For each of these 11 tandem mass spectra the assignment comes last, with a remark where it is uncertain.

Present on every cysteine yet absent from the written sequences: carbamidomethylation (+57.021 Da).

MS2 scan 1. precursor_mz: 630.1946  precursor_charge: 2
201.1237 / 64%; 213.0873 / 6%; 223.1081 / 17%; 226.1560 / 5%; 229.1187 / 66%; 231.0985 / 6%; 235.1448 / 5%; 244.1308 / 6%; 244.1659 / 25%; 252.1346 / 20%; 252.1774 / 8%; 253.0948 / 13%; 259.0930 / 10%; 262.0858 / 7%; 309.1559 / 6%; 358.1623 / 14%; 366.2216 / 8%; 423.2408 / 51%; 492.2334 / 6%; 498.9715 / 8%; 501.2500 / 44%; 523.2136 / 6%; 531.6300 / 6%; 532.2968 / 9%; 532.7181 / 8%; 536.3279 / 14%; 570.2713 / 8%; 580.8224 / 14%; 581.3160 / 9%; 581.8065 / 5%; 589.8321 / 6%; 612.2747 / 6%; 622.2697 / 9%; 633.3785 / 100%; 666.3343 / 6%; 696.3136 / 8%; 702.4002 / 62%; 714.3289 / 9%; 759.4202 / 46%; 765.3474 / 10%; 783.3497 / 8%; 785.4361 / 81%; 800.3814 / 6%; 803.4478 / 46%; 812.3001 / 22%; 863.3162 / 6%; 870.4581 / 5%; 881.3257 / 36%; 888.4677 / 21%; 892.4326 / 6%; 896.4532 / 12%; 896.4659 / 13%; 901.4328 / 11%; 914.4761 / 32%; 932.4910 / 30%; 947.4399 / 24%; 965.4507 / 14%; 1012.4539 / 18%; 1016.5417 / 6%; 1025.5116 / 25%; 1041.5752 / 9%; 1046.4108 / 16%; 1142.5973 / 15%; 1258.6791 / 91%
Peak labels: {"244.1659": "y2", "501.2500": "y4", "812.3001": "y7", "226.1560": "y2-H2O", "570.2713": "y5-H3PO4", "714.3289": "y7-H3PO4", "881.3257": "y8-H3PO4", "253.0948": "a2"}
Shortlist:
1) S(ph)LS(ph)GSS(ph)PCPK (0.65)
2) none of these (0.35)

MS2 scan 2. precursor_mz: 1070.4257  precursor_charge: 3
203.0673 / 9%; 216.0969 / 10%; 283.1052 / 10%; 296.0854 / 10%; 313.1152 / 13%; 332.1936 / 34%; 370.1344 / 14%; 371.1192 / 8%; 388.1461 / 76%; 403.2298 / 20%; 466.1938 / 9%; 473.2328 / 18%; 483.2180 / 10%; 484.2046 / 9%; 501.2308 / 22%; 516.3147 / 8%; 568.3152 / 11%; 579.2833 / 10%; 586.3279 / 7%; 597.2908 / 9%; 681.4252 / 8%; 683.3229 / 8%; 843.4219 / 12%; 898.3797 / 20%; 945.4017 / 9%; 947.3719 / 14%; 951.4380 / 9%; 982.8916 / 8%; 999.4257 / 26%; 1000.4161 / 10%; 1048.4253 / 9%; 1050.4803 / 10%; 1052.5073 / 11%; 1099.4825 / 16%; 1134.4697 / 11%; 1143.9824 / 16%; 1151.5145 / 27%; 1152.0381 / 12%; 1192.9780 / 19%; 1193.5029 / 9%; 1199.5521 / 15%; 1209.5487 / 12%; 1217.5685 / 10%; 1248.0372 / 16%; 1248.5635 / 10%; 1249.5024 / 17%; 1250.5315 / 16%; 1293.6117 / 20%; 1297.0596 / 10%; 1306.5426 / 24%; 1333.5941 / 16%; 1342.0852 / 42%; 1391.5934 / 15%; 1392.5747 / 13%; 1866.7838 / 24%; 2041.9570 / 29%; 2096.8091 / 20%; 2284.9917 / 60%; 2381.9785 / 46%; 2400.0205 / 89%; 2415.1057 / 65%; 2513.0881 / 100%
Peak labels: {"332.1936": "y3", "403.2298": "y4", "516.3147": "y5", "203.0673": "b2", "388.1461": "b4", "501.2308": "b5", "843.4219": "y8-H3PO4", "947.3719": "y17-H3PO4 2+", "982.8916": "y18-H3PO4 2+", "1249.5024": "y23-H3PO4 2+", "313.1152": "b3-H2O", "370.1344": "b4-H2O", "371.1192": "b4-NH3", "483.2180": "b5-H2O", "484.2046": "b5-NH3", "597.2908": "b6-NH3", "473.2328": "a5"}
Shortlist:
1) DSQGLLDSSLMAS(ph)GTASRS(ph)EDEES(ph)LAGQK (0.20)
2) DSQGLLDSSLMASGTAS(ph)RS(ph)EDEES(ph)LAGQK (0.15)
3) DSQGLLDSSLMAS(ph)GTAS(ph)RSEDEES(ph)LAGQK (0.15)
4) DSQGLLDSSLMAS(ph)GT(ph)ASRSEDEES(ph)LAGQK (0.10)
5) none of these (0.40)
The site of the modification is ambiguous.

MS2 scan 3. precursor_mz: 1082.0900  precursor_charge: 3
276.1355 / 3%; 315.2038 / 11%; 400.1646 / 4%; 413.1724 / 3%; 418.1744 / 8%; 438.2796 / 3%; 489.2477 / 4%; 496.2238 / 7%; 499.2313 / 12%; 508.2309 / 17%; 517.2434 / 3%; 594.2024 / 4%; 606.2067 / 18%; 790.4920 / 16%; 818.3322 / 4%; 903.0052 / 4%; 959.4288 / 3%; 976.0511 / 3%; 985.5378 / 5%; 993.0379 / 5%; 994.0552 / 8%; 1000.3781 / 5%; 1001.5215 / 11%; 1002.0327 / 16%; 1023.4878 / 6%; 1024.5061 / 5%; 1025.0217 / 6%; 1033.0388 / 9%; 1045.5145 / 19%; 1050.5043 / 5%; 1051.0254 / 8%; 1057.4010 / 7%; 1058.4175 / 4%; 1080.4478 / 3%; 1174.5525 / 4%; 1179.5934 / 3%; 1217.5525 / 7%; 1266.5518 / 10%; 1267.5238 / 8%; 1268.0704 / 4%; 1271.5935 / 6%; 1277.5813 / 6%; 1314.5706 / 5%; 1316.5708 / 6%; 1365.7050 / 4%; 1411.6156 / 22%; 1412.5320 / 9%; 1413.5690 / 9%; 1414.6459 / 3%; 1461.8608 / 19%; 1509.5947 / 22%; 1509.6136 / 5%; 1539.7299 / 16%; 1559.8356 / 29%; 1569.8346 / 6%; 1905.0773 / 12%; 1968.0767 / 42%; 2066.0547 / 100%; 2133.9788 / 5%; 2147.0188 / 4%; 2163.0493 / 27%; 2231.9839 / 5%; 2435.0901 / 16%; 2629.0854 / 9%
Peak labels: {"315.2038": "y3", "496.2238": "y4", "1000.3781": "y9", "1057.4010": "y10", "1412.5320": "y13", "1509.5947": "y14", "959.4288": "y10-H3PO4", "1314.5706": "y13-H3PO4", "1411.6156": "y14-H3PO4", "818.3322": "y16-H3PO4 2+", "1080.4478": "y21-H3PO4 2+", "1266.5518": "y25-H3PO4 2+", "1413.5690": "y27-NH3 2+", "418.1744": "b4-H3PO4", "517.2434": "b5-H3PO4", "1045.5145": "b10-H3PO4", "1271.5935": "b12-H3PO4"}
Shortlist:
1) S(ph)SFNVSDVARPEAAGS(ph)PPEEGGCTEGT(ph)PAK (0.50)
2) SS(ph)FNVSDVARPEAAGS(ph)PPEEGGCTEGT(ph)PAK (0.25)
3) S(ph)SFNVSDVARPEAAGS(ph)PPEEGGCT(ph)EGTPAK (0.05)
4) none of these (0.20)
The site of the modification is ambiguous.

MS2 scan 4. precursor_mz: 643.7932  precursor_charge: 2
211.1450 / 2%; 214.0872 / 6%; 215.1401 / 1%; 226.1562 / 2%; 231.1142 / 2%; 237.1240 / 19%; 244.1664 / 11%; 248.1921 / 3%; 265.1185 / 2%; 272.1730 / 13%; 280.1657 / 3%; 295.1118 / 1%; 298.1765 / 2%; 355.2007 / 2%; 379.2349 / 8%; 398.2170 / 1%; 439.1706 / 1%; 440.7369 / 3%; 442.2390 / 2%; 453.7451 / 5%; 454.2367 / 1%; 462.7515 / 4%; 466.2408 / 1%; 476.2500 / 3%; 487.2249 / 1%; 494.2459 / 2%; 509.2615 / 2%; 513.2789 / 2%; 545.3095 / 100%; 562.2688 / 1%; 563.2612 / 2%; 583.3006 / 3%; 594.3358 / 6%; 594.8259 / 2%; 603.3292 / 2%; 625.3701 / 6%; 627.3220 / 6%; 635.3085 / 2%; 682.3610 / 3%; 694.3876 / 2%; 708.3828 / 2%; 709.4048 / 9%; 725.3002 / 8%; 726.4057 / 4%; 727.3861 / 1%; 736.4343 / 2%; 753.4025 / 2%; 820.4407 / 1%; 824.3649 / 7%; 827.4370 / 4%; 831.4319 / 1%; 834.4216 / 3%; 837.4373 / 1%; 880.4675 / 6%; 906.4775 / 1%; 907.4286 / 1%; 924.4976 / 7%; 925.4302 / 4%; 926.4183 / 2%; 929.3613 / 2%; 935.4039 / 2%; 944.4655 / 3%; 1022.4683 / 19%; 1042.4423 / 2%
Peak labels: {"272.1730": "y2", "439.1706": "y3", "725.3002": "y6", "824.3649": "y7", "1022.4683": "y9", "265.1185": "b2", "442.2390": "y4-H3PO4", "627.3220": "y6-H3PO4", "827.4370": "y8-H3PO4", "924.4976": "y9-H3PO4", "462.7515": "y9-H3PO4 2+", "237.1240": "a2", "280.1657": "internal-PTV-H2O", "298.1765": "internal-PTV", "355.2007": "internal-PTVG"}
Shortlist:
1) TYPTVGQTS(ph)PR (0.98)
Calculated mass: 1285.5704 Da
Order not shown by the fragments: T1-Y2, P3-T4, G6-T8, P10-R11

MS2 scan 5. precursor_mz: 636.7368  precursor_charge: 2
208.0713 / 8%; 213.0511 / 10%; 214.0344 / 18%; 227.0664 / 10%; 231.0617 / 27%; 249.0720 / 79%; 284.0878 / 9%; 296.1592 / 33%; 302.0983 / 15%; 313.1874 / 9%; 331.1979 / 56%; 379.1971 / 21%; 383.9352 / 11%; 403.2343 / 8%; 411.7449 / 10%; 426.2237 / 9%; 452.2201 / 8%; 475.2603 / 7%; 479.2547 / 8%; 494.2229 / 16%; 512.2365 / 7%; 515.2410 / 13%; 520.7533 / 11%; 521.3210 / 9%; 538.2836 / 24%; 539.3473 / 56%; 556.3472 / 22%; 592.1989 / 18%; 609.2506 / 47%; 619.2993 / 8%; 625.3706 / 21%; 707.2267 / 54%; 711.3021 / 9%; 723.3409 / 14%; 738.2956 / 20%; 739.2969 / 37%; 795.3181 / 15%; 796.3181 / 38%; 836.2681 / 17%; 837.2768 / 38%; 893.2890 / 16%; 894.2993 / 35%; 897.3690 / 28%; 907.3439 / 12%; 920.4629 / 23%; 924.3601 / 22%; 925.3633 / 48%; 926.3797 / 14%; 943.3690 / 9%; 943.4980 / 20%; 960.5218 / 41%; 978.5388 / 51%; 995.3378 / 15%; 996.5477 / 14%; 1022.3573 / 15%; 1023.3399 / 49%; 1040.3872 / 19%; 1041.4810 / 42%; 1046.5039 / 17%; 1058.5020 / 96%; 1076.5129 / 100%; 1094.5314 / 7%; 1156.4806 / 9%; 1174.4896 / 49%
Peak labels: {"331.1979": "y3", "556.3472": "y5", "723.3409": "y6", "426.2237": "y7 2+", "313.1874": "y3-H2O", "625.3706": "y6-H3PO4", "920.4629": "y8-H3PO4"}
Shortlist:
1) S(ph)SS(ph)KS(ph)PKPSK (0.35)
2) S(ph)S(ph)SKS(ph)PKPSK (0.30)
3) SS(ph)S(ph)KS(ph)PKPSK (0.15)
4) none of these (0.20)
The site of the modification is ambiguous.

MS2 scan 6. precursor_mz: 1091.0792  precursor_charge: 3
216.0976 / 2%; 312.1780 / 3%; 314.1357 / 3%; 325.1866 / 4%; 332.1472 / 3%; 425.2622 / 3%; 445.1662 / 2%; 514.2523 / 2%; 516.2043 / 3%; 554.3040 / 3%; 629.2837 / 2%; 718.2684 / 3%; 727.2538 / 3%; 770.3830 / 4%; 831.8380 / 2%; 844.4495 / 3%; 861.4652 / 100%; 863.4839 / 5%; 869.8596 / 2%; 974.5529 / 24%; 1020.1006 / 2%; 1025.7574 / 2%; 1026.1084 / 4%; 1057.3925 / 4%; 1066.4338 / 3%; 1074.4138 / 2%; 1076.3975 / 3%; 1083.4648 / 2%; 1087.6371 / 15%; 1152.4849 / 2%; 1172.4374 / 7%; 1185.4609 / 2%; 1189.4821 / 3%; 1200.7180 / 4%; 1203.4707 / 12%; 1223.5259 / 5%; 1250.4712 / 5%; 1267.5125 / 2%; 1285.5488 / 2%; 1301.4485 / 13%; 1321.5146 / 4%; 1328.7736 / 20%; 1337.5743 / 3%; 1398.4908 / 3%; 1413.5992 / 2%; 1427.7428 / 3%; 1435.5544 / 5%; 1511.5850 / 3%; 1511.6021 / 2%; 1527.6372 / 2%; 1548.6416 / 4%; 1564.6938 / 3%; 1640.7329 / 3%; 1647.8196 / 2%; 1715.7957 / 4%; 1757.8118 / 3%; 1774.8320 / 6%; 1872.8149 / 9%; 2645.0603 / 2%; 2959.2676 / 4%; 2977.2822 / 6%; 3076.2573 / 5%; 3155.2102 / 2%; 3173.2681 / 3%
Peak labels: {"312.1780": "y2", "425.2622": "y3", "554.3040": "y4", "770.3830": "y6", "1066.4338": "y8", "332.1472": "b3", "727.2538": "b6", "1301.4485": "b11", "1398.4908": "b12", "1511.5850": "b13", "869.8596": "b15 2+", "1083.4648": "y9-H3PO4", "1250.4712": "y10-H3PO4", "1321.5146": "y11-H3PO4", "1435.5544": "y12-H3PO4", "718.2684": "y12-H3PO4 2+", "1548.6416": "y13-H3PO4", "831.8380": "y14-H3PO4 2+", "1872.8149": "y16-H3PO4", "314.1357": "b3-H2O", "514.2523": "b5-H3PO4", "629.2837": "b6-H3PO4", "1074.4138": "b10-H3PO4", "1203.4707": "b11-H3PO4", "1413.5992": "b13-H3PO4", "1527.6372": "b14-H3PO4", "1640.7329": "b15-H3PO4", "325.1866": "internal-PLN"}
Shortlist:
1) GHHVT(ph)DSENDEPLNLNAS(ph)DS(ph)ESEELHR (0.75)
2) GHHVTDS(ph)ENDEPLNLNAS(ph)DS(ph)ESEELHR (0.10)
3) none of these (0.15)
The site of the modification is ambiguous.

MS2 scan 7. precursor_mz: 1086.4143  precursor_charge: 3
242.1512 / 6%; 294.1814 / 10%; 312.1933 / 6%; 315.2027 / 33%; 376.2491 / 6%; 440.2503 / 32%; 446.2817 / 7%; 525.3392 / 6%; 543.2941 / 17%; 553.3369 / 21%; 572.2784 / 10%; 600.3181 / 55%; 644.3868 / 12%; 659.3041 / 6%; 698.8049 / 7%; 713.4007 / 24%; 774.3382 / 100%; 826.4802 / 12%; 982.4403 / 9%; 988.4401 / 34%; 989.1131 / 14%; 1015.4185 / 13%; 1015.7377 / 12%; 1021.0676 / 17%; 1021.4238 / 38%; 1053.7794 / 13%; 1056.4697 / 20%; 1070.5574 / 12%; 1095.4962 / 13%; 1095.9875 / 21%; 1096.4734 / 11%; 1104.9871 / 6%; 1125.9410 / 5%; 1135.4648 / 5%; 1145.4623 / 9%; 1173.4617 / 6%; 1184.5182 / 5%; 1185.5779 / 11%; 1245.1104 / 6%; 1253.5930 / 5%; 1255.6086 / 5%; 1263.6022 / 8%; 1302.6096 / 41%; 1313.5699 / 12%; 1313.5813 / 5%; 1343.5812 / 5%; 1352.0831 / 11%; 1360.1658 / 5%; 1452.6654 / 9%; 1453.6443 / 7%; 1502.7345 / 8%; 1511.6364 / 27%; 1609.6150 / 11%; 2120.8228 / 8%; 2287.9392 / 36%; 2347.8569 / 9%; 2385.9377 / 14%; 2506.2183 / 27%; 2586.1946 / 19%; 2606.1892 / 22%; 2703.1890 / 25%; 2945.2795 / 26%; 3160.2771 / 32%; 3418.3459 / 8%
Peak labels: {"315.2027": "y3", "543.2941": "y5", "600.3181": "y6", "713.4007": "y7", "826.4802": "y8", "1070.5574": "y10", "1185.5779": "y11", "659.3041": "b6", "774.3382": "b7", "1056.4697": "b10", "1184.5182": "b11", "1313.5699": "b12", "1609.6150": "b14", "2385.9377": "y21-H3PO4", "698.8049": "b13-H3PO4 2+", "1511.6364": "b14-H3PO4"}
Shortlist:
1) SDKGRDDPGQQET(ph)DS(ph)S(ph)EDEDIIGPMPAK (0.99)
Calculated mass: 3256.2194 Da
Order not shown by the fragments: S1-D6, P8-Q10, T13-D14, S15-E17, E19-D20, P24-M25, P26-K28

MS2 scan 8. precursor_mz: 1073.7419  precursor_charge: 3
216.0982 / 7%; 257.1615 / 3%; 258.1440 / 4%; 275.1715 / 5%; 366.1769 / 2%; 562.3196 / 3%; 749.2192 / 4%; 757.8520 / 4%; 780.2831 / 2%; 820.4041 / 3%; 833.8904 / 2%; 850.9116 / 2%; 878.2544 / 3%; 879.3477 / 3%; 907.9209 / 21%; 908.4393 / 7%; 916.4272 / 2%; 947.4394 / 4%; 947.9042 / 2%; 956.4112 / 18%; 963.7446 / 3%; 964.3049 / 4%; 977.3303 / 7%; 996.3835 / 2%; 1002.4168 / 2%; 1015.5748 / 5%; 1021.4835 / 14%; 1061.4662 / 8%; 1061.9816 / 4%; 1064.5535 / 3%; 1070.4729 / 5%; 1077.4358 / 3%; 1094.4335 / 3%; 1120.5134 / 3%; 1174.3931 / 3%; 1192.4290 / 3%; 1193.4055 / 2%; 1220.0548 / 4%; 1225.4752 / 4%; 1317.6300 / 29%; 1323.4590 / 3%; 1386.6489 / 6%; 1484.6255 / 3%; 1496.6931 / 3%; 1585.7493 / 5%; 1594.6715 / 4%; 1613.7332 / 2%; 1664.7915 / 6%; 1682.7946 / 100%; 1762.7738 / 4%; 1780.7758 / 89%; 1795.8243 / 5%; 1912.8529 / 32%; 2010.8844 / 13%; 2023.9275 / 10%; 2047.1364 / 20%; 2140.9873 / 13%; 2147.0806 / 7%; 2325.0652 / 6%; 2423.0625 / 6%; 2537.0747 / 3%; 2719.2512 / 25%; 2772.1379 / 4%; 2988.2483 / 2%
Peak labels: {"275.1715": "y2", "562.3196": "y5", "820.4041": "y7", "1317.6300": "y11", "1484.6255": "y12", "1780.7758": "y15", "956.4112": "y16 2+", "2010.8844": "y17", "1070.4729": "y18 2+", "216.0982": "b2", "257.1615": "y2-H2O", "258.1440": "y2-NH3", "1386.6489": "y12-H3PO4", "1594.6715": "y13-H2O", "757.8520": "y13-H3PO4 2+", "1585.7493": "y14-H3PO4", "1682.7946": "y15-H3PO4", "1762.7738": "y15-H2O", "947.9042": "y16-NH3 2+", "1021.4835": "y18-H3PO4 2+", "1061.4662": "y18-H2O 2+", "2423.0625": "y21-H3PO4", "2537.0747": "y22-H3PO4"}
Shortlist:
1) NTS(ph)SDNS(ph)DVEVMPAQS(ph)PREDEESSIQK (0.40)
2) NTSS(ph)DNS(ph)DVEVMPAQS(ph)PREDEESSIQK (0.35)
3) NTS(ph)S(ph)DNSDVEVMPAQS(ph)PREDEESSIQK (0.20)
The site of the modification is ambiguous.

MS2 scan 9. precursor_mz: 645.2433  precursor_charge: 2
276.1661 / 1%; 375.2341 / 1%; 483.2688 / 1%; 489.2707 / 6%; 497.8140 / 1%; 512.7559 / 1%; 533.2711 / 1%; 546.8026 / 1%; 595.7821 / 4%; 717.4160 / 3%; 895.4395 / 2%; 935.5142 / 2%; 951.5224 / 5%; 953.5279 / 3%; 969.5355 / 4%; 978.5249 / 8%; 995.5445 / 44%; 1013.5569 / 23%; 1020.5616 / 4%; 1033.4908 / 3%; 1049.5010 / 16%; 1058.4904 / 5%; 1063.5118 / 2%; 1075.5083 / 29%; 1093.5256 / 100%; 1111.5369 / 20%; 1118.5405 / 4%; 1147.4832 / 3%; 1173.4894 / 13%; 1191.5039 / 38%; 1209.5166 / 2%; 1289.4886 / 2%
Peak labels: {"276.1661": "y2", "375.2341": "y3", "512.7559": "y8-H3PO4 2+", "1289.4886": "parent"}
Shortlist:
1) S(ph)RS(ph)RTS(ph)VTR (0.40)
2) S(ph)RS(ph)RT(ph)SVTR (0.20)
3) S(ph)RSRT(ph)S(ph)VTR (0.20)
4) none of these (0.20)
The site of the modification is ambiguous.

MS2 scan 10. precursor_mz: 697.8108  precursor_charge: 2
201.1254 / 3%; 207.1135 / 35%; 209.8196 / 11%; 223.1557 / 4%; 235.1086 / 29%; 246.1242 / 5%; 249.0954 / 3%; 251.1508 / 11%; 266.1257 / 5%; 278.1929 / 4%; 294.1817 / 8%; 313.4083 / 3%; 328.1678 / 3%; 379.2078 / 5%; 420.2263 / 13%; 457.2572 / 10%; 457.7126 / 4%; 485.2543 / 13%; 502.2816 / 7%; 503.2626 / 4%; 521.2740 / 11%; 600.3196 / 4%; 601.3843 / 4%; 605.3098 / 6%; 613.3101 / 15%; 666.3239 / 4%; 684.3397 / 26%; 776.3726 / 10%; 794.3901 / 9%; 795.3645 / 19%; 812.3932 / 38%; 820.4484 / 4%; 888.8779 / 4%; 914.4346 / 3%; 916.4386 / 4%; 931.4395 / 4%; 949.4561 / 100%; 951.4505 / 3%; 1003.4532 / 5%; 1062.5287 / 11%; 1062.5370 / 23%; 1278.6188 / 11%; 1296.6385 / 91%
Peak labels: {"294.1817": "y2", "235.1086": "b2", "485.2543": "b4", "613.3101": "b5", "776.3726": "b6", "420.2263": "y4-H3PO4", "521.2740": "y5-H3PO4", "684.3397": "y6-H3PO4", "812.3932": "y7-H3PO4", "949.4561": "y8-H3PO4", "1062.5370": "y9-H3PO4", "605.3098": "y10-H3PO4 2+", "916.4386": "b8-H2O", "207.1135": "a2", "457.2572": "a4", "223.1557": "internal-LH-CO", "251.1508": "internal-LH", "266.1257": "internal-HQ", "379.2078": "internal-LHQ"}
Shortlist:
1) SFLHQYTGS(ph)FK (0.80)
2) SFLHQYT(ph)GSFK (0.20)
The site of the modification is ambiguous.

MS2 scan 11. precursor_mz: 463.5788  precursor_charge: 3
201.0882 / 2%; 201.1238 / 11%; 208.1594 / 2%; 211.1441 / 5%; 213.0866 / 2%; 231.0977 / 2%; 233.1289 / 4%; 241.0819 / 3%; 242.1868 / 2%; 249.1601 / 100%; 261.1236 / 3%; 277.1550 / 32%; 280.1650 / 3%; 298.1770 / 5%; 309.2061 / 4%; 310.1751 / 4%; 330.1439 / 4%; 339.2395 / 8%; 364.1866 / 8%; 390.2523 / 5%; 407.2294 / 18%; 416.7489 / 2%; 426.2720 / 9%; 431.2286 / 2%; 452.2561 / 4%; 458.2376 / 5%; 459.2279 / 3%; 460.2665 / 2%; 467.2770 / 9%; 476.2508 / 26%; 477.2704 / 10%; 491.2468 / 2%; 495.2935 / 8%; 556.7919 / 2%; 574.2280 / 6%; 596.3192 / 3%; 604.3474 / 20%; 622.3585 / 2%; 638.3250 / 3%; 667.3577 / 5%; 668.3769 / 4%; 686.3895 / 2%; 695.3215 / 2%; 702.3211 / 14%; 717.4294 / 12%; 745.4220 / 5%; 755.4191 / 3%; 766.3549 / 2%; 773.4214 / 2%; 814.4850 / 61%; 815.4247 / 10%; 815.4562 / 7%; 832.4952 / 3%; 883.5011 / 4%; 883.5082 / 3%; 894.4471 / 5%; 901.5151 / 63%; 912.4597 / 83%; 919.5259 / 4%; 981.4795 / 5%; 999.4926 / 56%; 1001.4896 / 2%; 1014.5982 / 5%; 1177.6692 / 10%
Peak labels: {"310.1751": "y2", "407.2294": "y3", "574.2280": "y4", "702.3211": "y5", "912.4597": "y7", "999.4926": "y8", "556.7919": "y9 2+", "638.3250": "y10 2+", "277.1550": "b2", "477.2704": "b4", "476.2508": "y4-H3PO4", "604.3474": "y5-H3PO4", "717.4294": "y6-H3PO4", "814.4850": "y7-H3PO4", "894.4471": "y7-H2O", "901.5151": "y8-H3PO4", "981.4795": "y8-H2O", "491.2468": "y8-H2O 2+", "1014.5982": "y9-H3PO4", "1177.6692": "y10-H3PO4", "249.1601": "a2", "201.1238": "internal-IS", "211.1441": "internal-PL", "233.1289": "internal-PY-CO", "242.1868": "internal-LK", "261.1236": "internal-PY", "280.1650": "internal-ISP-H2O", "298.1770": "internal-ISP", "339.2395": "internal-PLK", "364.1866": "internal-YIS", "426.2720": "internal-SPLK", "766.3549": "internal-PLKS(ph)PY"}
Shortlist:
1) IYISPLKS(ph)PYK (0.99)
Calculated mass: 1387.7153 Da
Order not shown by the fragments: P5-L6, Y10-K11

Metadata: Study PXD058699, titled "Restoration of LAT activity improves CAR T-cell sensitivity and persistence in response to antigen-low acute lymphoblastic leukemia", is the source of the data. The specimen is from Homo sapiens. The sample was digested using trypsin. The spectra were recorded on Q Exactive HF-X. Multiply charged fragments may be listed at their singly charged m/z, since the data were charge-deconvoluted.